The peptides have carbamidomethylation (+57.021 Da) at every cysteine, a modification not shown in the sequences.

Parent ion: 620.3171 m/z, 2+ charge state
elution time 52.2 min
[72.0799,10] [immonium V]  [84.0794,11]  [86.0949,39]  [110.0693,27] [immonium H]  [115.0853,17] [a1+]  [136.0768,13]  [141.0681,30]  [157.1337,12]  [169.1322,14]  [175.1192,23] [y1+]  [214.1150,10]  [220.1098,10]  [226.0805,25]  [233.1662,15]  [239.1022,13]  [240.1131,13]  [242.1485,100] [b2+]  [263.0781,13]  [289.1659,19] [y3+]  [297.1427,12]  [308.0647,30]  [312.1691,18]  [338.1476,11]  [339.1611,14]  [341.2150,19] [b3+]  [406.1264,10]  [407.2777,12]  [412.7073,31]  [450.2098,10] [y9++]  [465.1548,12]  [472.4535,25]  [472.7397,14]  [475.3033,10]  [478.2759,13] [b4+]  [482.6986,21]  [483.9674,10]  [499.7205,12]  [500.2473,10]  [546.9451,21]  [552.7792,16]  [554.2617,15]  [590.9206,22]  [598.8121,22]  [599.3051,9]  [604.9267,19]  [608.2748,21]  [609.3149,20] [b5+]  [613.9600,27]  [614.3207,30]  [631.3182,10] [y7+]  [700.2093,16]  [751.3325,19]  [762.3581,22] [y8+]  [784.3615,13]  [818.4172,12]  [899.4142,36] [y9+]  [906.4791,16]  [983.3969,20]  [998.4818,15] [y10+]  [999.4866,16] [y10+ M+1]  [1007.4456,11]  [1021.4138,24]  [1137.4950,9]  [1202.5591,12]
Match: (carb)-VVVHMGVGEGGR, 0.85
Chemical formula: C51H86N18O16S
Intensity explained: 30%
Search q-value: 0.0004
Source protein: Large ribosomal subunit protein uL5 (rpl5, P50557)
Location: 17-28
Order not shown by the fragments: V1-V2, G6-E9

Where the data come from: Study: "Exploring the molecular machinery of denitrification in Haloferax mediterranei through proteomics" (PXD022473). This sample is of Haloferax mediterranei ATCC 33500 origin. Experimental condition: strain: R-4 (ATCC 33500); material: membrane fraction (detergent micelles); genotype: wild type; treatment: anaerobic with 50 mM nitrate (denitrifying); time: 6 days anaerobic incubation; medium: 20% salt water with 0.5% yeast extract; extract: Triton X-100 solubilised membrane proteins; method: reversed-phase peptide LC, positive ESI QTOF, Auto MS/MS. Protease used: trypsin. Dissociation method: CID.